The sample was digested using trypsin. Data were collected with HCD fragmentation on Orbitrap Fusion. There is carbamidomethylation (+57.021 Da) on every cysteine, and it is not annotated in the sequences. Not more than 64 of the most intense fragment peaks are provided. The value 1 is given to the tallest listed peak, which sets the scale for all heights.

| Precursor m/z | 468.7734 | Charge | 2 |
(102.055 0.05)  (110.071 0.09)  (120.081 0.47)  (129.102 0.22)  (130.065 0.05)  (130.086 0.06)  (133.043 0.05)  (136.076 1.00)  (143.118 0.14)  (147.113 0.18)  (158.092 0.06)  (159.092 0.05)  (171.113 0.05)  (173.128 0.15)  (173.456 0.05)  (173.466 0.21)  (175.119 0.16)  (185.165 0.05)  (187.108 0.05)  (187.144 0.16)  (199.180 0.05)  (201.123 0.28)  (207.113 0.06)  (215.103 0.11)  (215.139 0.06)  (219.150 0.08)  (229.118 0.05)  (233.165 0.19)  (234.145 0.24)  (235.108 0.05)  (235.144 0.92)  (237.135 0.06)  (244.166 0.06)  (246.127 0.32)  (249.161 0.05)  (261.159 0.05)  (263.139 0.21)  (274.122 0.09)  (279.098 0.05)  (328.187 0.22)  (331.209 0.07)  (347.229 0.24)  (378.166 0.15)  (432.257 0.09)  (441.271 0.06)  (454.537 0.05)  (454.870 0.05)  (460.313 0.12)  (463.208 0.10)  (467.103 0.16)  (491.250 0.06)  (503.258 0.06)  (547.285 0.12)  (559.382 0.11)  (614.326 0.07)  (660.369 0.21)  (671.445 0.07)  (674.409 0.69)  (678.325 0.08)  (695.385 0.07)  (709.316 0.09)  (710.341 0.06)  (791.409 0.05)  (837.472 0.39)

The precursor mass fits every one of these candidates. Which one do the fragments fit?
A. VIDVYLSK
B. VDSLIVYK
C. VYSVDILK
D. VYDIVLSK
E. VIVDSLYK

Answer: D

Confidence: 0.99
Interpreted peaks: 129.10 = y1-H2O, 130.09 = y1-NH3, 136.08 = immonium Y, 147.11 = y1, 173.13 = int(LS-CO), 201.12 = int(LS), 215.14 = y4-NH3^2, 229.12 = int(DI), 234.15 = y2, 235.14 = a2, 263.14 = b2, 279.10 = int(YD), 328.19 = int(DIV), 347.23 = y3, 378.17 = b3, 441.27 = int(DIVL), 491.25 = b4, 559.38 = y5, 674.41 = y6, 837.47 = y7